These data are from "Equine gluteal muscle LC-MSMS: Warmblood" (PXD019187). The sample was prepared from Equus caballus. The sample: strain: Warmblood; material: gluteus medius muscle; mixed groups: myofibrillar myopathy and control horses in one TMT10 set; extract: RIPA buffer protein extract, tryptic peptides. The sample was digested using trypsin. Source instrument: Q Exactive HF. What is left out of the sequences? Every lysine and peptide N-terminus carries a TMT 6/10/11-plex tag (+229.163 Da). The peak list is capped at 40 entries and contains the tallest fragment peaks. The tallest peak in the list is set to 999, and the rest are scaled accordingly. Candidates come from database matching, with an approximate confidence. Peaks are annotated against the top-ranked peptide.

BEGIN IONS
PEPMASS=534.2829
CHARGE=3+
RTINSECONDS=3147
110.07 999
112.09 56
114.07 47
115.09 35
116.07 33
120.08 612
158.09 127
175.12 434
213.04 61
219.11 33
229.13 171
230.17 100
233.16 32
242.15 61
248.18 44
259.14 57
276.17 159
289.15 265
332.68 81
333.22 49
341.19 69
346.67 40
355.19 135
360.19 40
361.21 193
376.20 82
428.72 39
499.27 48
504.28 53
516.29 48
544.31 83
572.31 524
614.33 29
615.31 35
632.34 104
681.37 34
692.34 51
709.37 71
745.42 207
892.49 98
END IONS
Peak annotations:
| m/z | ion |
|---|---|
| 110.07 | imm H |
| 112.09 | imm R-NH3 |
| 120.08 | imm F |
| 158.09 | y(1)-NH3 |
| 175.12 | y(1) |
| 230.17 | intact tag |
| 242.15 | internal LQ |
| 259.14 | y(2)-NH3 |
| 276.17 | y(2) |
| 333.22 | a(1) |
| 346.67 | b(4)-NH3++ |
| 355.19 | b(4)++ |
| 361.21 | b(1) |
| 428.72 | b(5)++ |
| 504.28 | y(4) |
| 544.31 | a(3) |
| 572.31 | b(3) |
| 614.33 | y(5)-H2O |
| 615.31 | y(5)-NH3 |
| 632.34 | y(5) |
| 681.37 | a(4) |
| 692.34 | b(4)-NH3 |
| 709.37 | b(4) |
| 745.42 | y(6) |
| 892.49 | y(7) |
Peptide matches:
- MPNHFLQVETR: confident, 99%
PTMs: only the fixed ones
Chemical formula: C68[13C]4H114N19[15N]O19S
Calculated mass: 1599.8394 Da
Mass error: -7.8 ppm
Intensity explained: 80%
Species: Equus caballus
Stretches of unproven order: P2-N3, V8-E9